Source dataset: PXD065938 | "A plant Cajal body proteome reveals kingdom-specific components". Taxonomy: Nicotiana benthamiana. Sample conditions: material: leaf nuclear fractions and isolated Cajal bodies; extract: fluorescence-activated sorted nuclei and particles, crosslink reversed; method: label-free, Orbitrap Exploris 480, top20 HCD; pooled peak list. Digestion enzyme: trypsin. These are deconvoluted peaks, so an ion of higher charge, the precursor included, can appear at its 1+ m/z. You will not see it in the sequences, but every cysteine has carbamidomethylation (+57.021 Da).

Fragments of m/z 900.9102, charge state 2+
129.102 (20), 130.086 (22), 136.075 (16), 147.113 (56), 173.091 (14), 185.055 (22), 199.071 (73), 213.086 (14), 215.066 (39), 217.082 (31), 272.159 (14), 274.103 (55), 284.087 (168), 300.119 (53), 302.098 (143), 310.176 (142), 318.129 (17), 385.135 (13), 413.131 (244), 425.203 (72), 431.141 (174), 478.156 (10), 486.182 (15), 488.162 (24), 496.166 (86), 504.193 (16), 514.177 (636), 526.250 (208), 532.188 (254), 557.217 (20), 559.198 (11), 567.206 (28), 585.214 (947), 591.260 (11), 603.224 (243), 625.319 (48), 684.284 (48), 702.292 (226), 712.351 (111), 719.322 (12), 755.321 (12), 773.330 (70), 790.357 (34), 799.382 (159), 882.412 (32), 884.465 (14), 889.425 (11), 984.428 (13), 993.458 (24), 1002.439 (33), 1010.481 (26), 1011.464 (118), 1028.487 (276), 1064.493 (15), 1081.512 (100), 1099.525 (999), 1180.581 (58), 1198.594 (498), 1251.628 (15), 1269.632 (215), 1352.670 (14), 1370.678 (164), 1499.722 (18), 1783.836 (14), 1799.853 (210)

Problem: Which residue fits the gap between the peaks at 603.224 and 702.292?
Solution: Observed difference: 99.068. Matching residue: valine (V). Residue mass: 99.068.

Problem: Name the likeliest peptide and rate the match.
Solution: (+42.01)-GDSETAVAQTSSVTDYK
Probability correct: 0.99

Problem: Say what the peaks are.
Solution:
- y1, 147.11
- y2, 310.18
- y3, 425.20
- y4, 526.25
- y5, 625.32
- y6, 712.35
- y7, 799.38
- y9, 1028.49
- y10, 1099.53
- y11, 1198.59
- y12, 1269.63
- y13, 1370.68
- y14, 1499.72
- b2, 215.07
- b3, 302.10
- b4, 431.14
- b5, 532.19
- b6, 603.22
- b7, 702.29
- b8, 773.33
- b10, 1002.44
- y1-H2O, 129.10
- y1-NH3, 130.09
- y8-H2O, 882.41
- y9-H2O, 1010.48
- y9-NH3, 1011.46
- y10-H2O, 1081.51
- y11-H2O, 1180.58
- y12-H2O, 1251.63
- y13-H2O, 1352.67
- b3-H2O, 284.09
- b4-H2O, 413.13
- b5-H2O, 514.18
- b6-H2O, 585.21
- b7-H2O, 684.28
- b8-H2O, 755.32
- b10-H2O, 984.43
- a3, 274.10
- a5, 504.19
- internal-TA, 173.09
- internal-SE-H2O, 199.07
- internal-SE, 217.08
- internal-TAV, 272.16
- internal-SET-H2O, 300.12
- internal-SET, 318.13
- imm(Y), 136.08

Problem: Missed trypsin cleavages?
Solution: It has none.

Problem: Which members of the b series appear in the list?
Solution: b2, b3, b4, b5, b6, b7, b8 and b10.

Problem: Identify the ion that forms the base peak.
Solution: At m/z 1099.525 the ion is y10, which denotes the last 10 residues (AQTSSVTDYK), charge 1+.

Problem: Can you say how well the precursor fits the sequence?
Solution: Using the theoretical m/z of 900.9103, one obtains an error of -0.2 ppm.